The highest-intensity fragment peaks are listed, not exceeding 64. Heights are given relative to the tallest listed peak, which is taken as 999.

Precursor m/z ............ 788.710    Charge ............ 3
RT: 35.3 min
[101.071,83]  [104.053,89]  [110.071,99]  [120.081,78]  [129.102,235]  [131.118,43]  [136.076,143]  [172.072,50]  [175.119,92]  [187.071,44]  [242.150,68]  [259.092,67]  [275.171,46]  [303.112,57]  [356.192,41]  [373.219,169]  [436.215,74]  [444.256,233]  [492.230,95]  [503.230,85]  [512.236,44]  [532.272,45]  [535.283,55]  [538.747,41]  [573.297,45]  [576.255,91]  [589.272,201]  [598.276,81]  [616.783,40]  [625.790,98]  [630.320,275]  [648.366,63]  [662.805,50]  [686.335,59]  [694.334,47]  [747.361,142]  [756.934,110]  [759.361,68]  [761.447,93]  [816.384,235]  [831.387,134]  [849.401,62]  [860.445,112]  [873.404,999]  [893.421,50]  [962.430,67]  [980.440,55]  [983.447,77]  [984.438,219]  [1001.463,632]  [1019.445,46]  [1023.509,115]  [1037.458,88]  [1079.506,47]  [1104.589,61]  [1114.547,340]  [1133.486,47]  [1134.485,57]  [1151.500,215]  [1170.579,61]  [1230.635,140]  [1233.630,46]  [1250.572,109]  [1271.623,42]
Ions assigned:
- y1, 175.12
- y3, 373.22
- y4, 444.26
- y5, 573.30
- y6, 630.32
- y7, 759.36
- y8, 816.38
- y9, 873.40
- y10, 1001.46
- y11, 1114.55
- b2, 259.09
- b6, 686.34
- b7, 849.40
- b8, 980.44
- b9, 1037.46
- b10, 1151.50
- b10^2+, 576.26
- b11, 1250.57
- b11^2+, 625.79
- y3-17, 356.19
- y10-18, 983.45
- y10-17, 984.44
- y10-18^2+, 492.23
- b5-17, 598.28
- b7-18, 831.39
- b8-18, 962.43
- b9-18, 1019.45
- b10-18, 1133.49
- b10-17, 1134.49
- b11-18^2+, 616.78
- internal GN, 172.07
- internal GE, 187.07
- internal LQ, 242.15
- internal MGN, 303.11
- Q immonium, 101.07
- M immonium, 104.05
- Y immonium, 136.08
Possible identities:
- EEVKEAYMGNVLQGGEGQ(+0.98)APTR	very high
PTMs: deamidation on Q18
Calculated monoisotopic mass: 2363.1063 Da
Share of listed intensity explained: 71%
Backbone bonds with an ion: 16 of 21
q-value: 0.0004
Measured neutral mass: 2363.108 Da
Order not fixed by the main ion series: V3-A6, P20-T21

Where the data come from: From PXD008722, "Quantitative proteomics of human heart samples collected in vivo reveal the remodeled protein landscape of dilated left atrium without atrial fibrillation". The sample was sourced from Homo sapiens. Sample details: material: right atrium biopsy; clinical group: mitral valve regurgitation; fraction: 8. The enzyme used for digestion was trypsin. Instrument used: Q Exactive. Fragmentation used: HCD.